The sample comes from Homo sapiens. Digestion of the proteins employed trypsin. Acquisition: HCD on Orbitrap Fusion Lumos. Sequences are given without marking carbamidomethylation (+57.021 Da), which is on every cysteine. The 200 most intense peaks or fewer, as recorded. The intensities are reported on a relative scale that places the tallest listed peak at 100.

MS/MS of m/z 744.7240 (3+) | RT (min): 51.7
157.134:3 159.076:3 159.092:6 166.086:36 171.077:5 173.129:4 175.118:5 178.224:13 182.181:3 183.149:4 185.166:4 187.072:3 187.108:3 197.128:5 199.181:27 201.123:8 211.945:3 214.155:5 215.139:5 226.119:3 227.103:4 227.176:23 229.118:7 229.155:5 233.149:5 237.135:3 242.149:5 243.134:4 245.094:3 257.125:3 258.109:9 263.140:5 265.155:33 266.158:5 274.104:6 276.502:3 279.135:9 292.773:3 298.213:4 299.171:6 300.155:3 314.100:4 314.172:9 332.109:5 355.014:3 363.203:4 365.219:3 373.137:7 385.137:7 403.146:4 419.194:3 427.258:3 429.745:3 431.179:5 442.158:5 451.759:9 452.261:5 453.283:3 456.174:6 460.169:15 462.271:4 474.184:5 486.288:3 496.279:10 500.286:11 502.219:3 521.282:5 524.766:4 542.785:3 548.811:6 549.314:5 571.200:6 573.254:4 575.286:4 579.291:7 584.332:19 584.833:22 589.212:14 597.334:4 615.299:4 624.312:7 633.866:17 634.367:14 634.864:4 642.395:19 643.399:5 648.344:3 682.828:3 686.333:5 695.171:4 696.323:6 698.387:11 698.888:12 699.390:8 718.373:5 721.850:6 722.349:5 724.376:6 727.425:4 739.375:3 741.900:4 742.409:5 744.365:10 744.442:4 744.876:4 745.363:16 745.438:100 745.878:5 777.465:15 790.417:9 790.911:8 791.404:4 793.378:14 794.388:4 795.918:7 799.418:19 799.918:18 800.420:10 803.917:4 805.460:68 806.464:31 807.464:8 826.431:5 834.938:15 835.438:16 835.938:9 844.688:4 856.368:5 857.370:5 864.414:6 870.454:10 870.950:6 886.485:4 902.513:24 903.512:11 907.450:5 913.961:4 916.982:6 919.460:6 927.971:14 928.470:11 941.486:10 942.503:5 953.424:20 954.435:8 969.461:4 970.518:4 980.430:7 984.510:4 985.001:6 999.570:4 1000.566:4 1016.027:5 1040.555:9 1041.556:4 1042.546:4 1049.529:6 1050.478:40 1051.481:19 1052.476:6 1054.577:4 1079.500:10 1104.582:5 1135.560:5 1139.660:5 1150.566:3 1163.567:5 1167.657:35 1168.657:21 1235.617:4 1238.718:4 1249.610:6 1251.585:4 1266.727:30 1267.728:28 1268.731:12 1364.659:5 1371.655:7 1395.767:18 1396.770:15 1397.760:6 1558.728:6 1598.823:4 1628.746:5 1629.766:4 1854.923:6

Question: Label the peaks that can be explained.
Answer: 166.086 y1 +F, 265.155 y2 +V, 227.176 b2 +LL, 298.213 b3 +A, 642.395 b6 +STR, 805.460 b7 +Y, 902.513 b8 +P, 451.759 b8(2+), 999.570 b9 +P, 500.286 b9(2+), 548.811 b10(2+) +P, 1167.657 b11 +A, 584.332 b11(2+), 1266.727 b12 +V, 633.866 b12(2+), 1395.767 b13 +E, 698.387 b13(2+), 741.900 b14(2+) +S, 799.418 b15(2+) +D, 834.938 b16(2+) +A, 870.454 b17(2+) +A, 1854.923 b18 +D, 927.971 b18(2+), 984.510 b19(2+) +I, 790.417 b15-H2O(2+), 826.431 b16-NH3(2+), 919.460 b18-NH3(2+), 199.181 a2, 777.465 a7, 1139.660 a11, 159.076 AS internal, 187.072 DA internal, 201.123 VE-CO internal, 229.118 VE internal, 258.109 DAA internal, 274.104 SDA internal, 300.155 AVE internal, 314.100 ESD-H2O internal, 332.109 ESD internal, 363.203 PPPA internal, 365.219 PPAV internal, 373.137 DAAD internal, 403.146 ESDA internal, 431.179 VESD internal, 462.271 PPPAV internal, 266.158 y2+i, 452.261 b8(2+)+i, 549.314 b10(2+)+i, 584.833 b11(2+)+i, 634.367 b12(2+)+i, 634.864 b12(2+)+2i, 643.399 b6+i, 698.888 b13(2+)+i, 699.390 b13(2+)+2i, 799.918 b15(2+)+i, 800.420 b15(2+)+2i, 806.464 b7+i, 807.464 b7+2i, 835.438 b16(2+)+i, 835.938 b16(2+)+2i, 870.950 b17(2+)+i, 903.512 b8+i, 928.470 b18(2+)+i, 1000.566 b9+i, 1168.657 b11+i, 1267.728 b12+i, 1268.731 b12+2i, 1396.770 b13+i

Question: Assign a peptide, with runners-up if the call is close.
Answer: LLASTRYPPPAVESDAADIVF - 99%

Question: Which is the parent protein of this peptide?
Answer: Collagen alpha-3(VI) chain (COL6A3, P12111), residues 1419 to 1439.